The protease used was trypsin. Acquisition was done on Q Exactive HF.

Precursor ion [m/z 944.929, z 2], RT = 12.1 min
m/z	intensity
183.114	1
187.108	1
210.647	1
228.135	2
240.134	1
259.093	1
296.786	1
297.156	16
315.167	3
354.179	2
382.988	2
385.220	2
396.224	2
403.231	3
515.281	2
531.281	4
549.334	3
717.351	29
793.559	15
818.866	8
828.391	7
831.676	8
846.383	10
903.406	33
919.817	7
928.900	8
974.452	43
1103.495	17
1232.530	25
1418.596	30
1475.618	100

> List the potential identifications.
{"GAVSVGGEEEAGEGEQQQK": "99%"}

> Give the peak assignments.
{"y3": 403.231, "y4": 531.281, "y6": 717.351, "y7": 846.383, "y8": 903.406, "y9": 974.452, "y10": 1103.495, "y11": 1232.530, "y13": 1418.596, "y14": 1475.618, "b3": 228.135, "b4": 315.167, "y3-H2O": 385.220, "y7-H2O": 828.391, "b4-H2O": 297.156, "b5-H2O": 396.224, "int(VS)": 187.108, "int(EE)": 259.093}